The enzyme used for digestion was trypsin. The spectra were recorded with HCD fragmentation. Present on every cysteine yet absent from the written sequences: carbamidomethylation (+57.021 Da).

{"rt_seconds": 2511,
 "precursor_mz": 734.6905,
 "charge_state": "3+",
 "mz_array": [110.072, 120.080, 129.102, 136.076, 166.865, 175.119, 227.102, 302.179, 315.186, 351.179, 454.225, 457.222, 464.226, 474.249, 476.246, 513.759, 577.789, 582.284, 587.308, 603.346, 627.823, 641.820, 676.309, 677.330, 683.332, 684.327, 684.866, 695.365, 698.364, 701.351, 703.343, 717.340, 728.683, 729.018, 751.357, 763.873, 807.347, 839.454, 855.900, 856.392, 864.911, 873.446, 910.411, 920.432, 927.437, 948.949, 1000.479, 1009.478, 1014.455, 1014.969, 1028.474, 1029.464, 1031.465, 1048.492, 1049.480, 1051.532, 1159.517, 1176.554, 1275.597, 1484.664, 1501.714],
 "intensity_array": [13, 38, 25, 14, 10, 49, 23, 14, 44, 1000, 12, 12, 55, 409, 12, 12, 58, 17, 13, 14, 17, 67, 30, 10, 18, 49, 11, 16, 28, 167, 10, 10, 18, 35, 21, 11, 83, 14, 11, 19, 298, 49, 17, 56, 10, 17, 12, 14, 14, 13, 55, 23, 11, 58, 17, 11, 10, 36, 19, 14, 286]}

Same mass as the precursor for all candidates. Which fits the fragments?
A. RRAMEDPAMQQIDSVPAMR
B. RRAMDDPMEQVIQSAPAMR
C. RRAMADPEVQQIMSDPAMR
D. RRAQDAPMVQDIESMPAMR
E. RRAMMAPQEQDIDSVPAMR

Answer: C, RRAMADPEVQQIMSDPAMR.

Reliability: high, 99%
Fragment ions: [(351.179, "b6^2"), (474.249, "y4"), (864.911, "b15^2"), (1501.714, "y13"), (701.351, "b6"), (807.347, "y7"), (641.820, "b11^2"), (1048.492, "y9"), (577.789, "b10^2"), (920.432, "y8"), (464.226, "b8^2"), (175.119, "y1"), (684.327, "b6-NH3"), (1176.554, "y10"), (729.018, "p-NH3^3"), (676.309, "y6"), (698.364, "b12^2"), (227.102, "internal PE"), (751.357, "y13^2"), (856.392, "b15-NH3^2"), (728.683, "p-H2O^3"), (910.411, "b8-NH3"), (582.284, "internal PEVQQ"), (948.949, "b17^2"), (1009.478, "b9-NH3"), (1014.969, "y18-NH3^2"), (513.759, "b9^2"), (457.222, "y4-NH3"), (454.225, "internal PEVQ"), (855.900, "b15-H2O^2"), (1031.465, "y9-NH3"), (1159.517, "y10-NH3"), (927.437, "b8")]